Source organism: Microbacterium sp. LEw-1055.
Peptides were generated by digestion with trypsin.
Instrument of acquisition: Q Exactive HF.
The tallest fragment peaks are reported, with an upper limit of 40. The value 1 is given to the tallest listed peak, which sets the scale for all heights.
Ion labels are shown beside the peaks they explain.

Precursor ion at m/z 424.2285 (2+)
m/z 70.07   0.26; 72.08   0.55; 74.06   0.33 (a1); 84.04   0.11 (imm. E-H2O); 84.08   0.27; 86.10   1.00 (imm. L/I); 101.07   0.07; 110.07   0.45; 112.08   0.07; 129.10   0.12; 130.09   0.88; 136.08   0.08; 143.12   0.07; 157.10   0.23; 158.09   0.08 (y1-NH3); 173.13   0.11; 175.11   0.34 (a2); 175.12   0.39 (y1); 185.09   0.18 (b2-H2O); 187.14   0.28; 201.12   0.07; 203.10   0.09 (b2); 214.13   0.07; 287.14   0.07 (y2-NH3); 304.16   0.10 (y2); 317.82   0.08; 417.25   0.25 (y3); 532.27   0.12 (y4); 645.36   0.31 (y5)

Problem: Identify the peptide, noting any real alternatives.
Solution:
1. TTLDIER | 85%
2. TTLDLER | 10%

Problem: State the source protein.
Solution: ATP-dependent endonuclease (MTE01_06720, A0A4Y3QIK7, Microbacterium testaceum), residues 307 to 313; the same sequence is also encoded elsewhere (other genes: 4).

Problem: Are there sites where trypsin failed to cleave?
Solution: No.

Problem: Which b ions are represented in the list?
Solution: b2.

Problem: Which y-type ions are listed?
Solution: y1, y2, y3, y4 and y5.